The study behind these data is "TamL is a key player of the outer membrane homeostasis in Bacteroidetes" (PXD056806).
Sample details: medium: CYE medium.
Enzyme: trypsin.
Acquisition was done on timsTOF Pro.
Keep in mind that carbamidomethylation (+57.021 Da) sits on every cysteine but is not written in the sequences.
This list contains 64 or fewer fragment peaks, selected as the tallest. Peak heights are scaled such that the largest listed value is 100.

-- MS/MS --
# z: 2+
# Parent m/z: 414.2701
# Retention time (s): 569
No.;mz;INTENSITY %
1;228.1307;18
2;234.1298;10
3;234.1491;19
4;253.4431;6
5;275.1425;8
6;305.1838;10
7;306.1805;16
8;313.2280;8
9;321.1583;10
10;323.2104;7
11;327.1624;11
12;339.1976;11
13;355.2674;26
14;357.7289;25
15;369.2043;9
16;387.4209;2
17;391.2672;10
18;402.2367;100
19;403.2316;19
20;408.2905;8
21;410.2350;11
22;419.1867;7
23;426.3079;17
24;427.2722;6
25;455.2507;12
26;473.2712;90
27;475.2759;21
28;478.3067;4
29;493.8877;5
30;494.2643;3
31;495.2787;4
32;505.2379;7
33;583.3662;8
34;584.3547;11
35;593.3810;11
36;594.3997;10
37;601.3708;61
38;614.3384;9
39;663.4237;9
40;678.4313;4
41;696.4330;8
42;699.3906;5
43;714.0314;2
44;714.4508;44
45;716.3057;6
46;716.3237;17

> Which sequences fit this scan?
ILKAPASK
Conf.: confident
Other contenders: none

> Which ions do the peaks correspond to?
- y2, 234.1491
- y3, 305.1838
- y4, 402.2367
- y5, 473.2712
- y6, 601.3708
- y7, 714.4508
- y7 2+, 357.7289
- b3, 355.2674
- b4, 426.3079
- b6, 594.3997
- y5-H2O 2+, 228.1307
- y6-H2O, 583.3662
- y7-H2O, 696.4330
- b4-H2O, 408.2905
- b7-H2O, 663.4237

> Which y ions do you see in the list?
y2, y3, y4, y5, y6 and y7.

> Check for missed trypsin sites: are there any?
It contains 1, located after K3.